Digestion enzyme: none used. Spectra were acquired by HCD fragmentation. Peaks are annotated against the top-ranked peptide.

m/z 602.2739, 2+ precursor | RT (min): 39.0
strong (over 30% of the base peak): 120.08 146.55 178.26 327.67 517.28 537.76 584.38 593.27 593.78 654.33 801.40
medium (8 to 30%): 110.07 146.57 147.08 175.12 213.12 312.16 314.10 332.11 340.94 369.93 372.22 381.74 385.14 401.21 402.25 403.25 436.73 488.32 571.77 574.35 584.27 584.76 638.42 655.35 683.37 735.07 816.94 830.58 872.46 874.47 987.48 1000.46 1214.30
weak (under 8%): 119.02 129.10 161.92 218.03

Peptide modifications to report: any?
No.

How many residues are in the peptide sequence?
Length: 10 residues.

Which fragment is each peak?
y1+ +R (175.12), y3+ +NL (402.25), y4+ +D (517.28), y5+ +H (654.33), y5++ (327.67), y6++ +F (401.21), y7+ +A (872.46), y7++ (436.73), y8+ +D (987.48), y9++ +S (537.76), b3+ +ESD (332.11), b3-H2O+ (314.10), b4-H2O+ (385.14), imm. H (110.07), imm. F (120.08)

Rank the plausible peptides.
ESDAFHDNLR [99%]

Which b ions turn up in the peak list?
b3.